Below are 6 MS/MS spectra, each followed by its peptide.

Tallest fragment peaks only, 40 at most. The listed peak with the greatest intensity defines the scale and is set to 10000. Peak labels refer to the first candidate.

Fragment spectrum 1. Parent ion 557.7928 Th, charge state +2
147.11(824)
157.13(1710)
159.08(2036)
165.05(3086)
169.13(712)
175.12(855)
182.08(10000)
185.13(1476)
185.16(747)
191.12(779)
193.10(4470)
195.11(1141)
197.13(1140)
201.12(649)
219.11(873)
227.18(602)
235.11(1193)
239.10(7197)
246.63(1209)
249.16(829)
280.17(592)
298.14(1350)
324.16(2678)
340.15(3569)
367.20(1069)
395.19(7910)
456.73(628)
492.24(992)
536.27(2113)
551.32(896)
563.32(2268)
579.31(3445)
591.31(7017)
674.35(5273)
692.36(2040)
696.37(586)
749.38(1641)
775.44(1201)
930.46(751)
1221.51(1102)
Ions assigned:
182.08 y1 +Y
239.10 y2 +G
340.15 y3 +T
536.27 y5 +PV
930.46 y9
185.13 b2 +IA
579.31 b6
775.44 b8 +PV
157.13 a2
551.32 a6
298.14 int PEA
324.16 int PPE
395.19 int APPE
492.24 int PPEAP
591.31 int PPEAPV
Putative peptide: IAPPEAPVTGY (secure)
Protein's organism: Mus musculus
Neutral mass: 1113.571 Da

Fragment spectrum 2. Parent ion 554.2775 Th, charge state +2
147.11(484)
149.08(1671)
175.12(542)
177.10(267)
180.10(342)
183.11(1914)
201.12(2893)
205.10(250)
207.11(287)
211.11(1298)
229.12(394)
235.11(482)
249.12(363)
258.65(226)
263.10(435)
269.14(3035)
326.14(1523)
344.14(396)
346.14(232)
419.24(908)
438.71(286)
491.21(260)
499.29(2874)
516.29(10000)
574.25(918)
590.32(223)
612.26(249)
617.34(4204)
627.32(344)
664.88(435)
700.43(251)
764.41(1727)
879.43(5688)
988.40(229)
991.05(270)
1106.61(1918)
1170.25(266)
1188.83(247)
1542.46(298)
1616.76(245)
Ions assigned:
175.12 y1 +R
419.24 y3 +PF
516.29 y4 +P
258.65 y4²⁺
617.34 y5 +T
764.41 y6 +F
879.43 y7 +D
229.12 b2 +EV
344.14 b3 +D
491.21 b4 +F
211.11 b2-H2O
326.14 b3-H2O
574.25 b5-H2O
201.12 a2
235.11 int DF-CO
249.12 int FT
263.10 int DF
Putative peptide: EVDFTPPFR (secure)
Protein's organism: Mus musculus
Neutral mass: 1106.540 Da

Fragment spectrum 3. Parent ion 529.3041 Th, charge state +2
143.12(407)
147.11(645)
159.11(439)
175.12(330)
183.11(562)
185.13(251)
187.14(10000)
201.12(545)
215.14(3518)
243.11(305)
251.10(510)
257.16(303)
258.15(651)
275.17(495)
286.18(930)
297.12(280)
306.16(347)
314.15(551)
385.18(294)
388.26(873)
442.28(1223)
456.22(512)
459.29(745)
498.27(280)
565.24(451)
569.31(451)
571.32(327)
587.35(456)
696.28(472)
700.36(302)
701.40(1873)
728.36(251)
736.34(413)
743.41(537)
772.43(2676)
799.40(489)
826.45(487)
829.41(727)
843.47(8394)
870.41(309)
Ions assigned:
147.11 y1 +K
275.17 y2 +Q
388.26 y3 +L
459.29 y4 +A
587.35 y5 +Q
701.40 y6 +N
772.43 y7 +A
843.47 y8 +A
215.14 b2 +TL
286.18 b3 +A
257.16 y2-H2O
258.15 y2-NH3
826.45 y8-NH3
187.14 a2
185.13 int LA
243.11 int NQ
314.15 int ANQ
385.18 int AANQ
Putative peptide: TLAANQALQK (secure)
Neutral mass: 1056.594 Da

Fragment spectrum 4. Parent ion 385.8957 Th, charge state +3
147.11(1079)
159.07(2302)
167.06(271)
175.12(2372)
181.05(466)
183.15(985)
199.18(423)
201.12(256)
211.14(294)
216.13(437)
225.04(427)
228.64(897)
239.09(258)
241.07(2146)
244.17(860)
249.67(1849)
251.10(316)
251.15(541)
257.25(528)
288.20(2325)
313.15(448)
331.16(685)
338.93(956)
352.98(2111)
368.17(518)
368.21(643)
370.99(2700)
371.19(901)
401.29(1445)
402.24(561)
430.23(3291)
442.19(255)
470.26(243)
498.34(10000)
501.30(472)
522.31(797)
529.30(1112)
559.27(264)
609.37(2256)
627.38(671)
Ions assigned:
175.12 y1 +R
288.20 y2 +L
401.29 y3 +L
498.34 y4 +P
249.67 y4²⁺
627.38 y5 +E
216.13 b2 +SK
331.16 b3 +D
430.23 b4 +V
529.30 b5 +V
609.37 y5-H2O
313.15 b3-H2O
402.24 a4
501.30 a5
183.15 int PL-CO
211.14 int PL
Putative peptide: SKDVVEPLLR (secure)
Protein's organism: Mus musculus
Neutral mass: 1154.665 Da

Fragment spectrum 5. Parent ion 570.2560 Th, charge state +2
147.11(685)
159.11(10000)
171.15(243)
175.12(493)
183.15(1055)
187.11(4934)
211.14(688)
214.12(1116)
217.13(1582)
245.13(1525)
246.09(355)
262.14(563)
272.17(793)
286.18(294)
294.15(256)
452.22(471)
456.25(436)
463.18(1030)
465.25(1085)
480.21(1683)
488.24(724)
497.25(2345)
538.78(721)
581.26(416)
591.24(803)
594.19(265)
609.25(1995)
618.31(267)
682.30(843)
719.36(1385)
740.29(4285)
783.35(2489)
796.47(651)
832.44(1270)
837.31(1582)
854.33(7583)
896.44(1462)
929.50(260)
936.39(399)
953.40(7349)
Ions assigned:
147.11 y1 +K
262.14 y2 +D
480.21 y3 +W(diox)
609.25 y4 +E
740.29 y5 +M
854.33 y6 +N
953.40 y7 +V
187.11 b2 +SV
286.18 b3 +V
463.18 y3-NH3
591.24 y4-H2O
837.31 y6-NH3
936.39 y7-NH3
159.11 a2
214.12 int VN
246.09 int NM
594.19 int MEW(diox)D
Putative peptide: SVVNMEW(diox)DK (probable)
Protein's organism: Mus musculus
Neutral mass: 1138.497 Da

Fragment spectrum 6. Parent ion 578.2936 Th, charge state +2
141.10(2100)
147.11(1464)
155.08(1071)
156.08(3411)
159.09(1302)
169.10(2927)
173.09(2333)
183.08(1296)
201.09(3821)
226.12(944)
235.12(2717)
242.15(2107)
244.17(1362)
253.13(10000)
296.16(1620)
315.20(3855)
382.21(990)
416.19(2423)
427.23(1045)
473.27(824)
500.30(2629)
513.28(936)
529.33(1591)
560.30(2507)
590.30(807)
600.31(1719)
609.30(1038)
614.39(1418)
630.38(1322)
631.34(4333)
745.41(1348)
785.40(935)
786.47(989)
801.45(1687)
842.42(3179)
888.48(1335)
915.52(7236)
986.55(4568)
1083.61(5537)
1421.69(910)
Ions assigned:
156.08 y1 +H
253.13 y2 +P
416.19 y3 +Y
600.31 y5 +AL
785.40 y7 +GQ
842.42 y8 +G
201.09 b2 +EA
235.12 y2-H2O
183.08 b2-H2O
296.16 b3-H2O
609.30 b7-H2O
173.09 a2
242.15 int ALG
Putative peptide: EALGGQALYPH (secure)
Protein's organism: Mus musculus
Neutral mass: 1154.573 Da

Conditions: The biological source of the sample is Mus musculus. The protein sample was treated with trypsin for digestion. The measurements were made on Q Exactive HF. Charge deconvolution was applied to those fragments whose charge was readable.